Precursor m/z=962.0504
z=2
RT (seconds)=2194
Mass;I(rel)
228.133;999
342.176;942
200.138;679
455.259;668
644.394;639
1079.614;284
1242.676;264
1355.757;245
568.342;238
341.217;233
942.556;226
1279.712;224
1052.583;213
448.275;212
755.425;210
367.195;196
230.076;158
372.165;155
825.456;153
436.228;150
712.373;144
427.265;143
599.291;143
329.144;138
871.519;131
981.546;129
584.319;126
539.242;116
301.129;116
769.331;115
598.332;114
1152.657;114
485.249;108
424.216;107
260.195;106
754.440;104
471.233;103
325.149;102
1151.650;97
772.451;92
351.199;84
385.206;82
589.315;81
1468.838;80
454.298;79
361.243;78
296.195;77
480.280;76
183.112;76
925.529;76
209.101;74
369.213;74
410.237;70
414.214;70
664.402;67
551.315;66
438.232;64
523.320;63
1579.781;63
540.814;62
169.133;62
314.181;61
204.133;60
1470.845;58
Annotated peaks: a2 (200.14) | int(HA) (209.10) | b2 (228.13) | y2 (260.20) | int(YH) (301.13) | a3 (314.18) | b3-17 (325.15) | int(INL) (341.22) | b3 (342.18) | y3 (361.24) | int(YHA) (372.17) | int(PVST) (385.21) | int(IYH) (414.21) | a4 (427.27) | int(HAVQ) (436.23) | b4-17 (438.23) | y4 (448.28) | int(INLI) (454.30) | b4 (455.26) | int(YHAV) (471.23) | int(IYHA) (485.25) | b5-17 (551.32) | b5 (568.34) | y6 (644.39) | b6-17 (664.40) | y7-18 (754.44) | y7-17 (755.43) | y7 (772.45) | y8 (871.52) | y9-17 (925.53) | y9 (942.56) | b8 (981.55) | b9 (1052.58) | y10 (1079.61) | b10 (1151.65) | b10 M+1 (1152.66) | y11 (1242.68) | b11 (1279.71) | y12 (1355.76) | y13 (1468.84)
Possible identities:
1. NINLIIYHAVQPVSTIK: 99%
PTMs: none; Chemical formula: C89H147N23O24; Precursor error: -6.6 ppm; Bonds covered: 13 of 16; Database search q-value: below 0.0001; Protein match: Sodium/hydrogen exchanger (Fjoh_3830, A5FD70); Protein positions: 540-556; Order taken from the database: N1-I2, P12-V13, I16-K17

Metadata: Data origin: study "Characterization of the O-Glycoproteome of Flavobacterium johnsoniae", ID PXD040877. The origin of the sample is Flavobacterium johnsoniae UW101. Experimental condition: strain: UW101; material: soluble fraction; extract: SDS-PAGE gel bands, trypsin digest. Digestion protease: trypsin. Instrument = Orbitrap Fusion Lumos.